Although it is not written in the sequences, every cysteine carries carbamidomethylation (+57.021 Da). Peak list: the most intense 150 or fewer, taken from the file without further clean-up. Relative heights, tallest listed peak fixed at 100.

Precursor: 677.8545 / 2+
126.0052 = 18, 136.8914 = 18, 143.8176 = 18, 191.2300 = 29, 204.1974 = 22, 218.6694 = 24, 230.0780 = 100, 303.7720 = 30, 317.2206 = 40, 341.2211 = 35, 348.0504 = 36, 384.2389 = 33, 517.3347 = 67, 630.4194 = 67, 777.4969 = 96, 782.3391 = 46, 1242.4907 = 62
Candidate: DNANYFLSLGIK
Estimated confidence: uncertain
Other possibilities: DNANYFLSIGIK [uncertain]
These differ only by I and L, which have the same mass.
Ion assignments (top candidate):
ion	m/z
b2	230.0780
y3	317.2206
y5	517.3347
y6	630.4194
y7	777.4969

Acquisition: Sample organism: Staphylococcus aureus. Peptides were produced with trypsin as the protease. Note that the instrument was Orbitrap Fusion Lumos.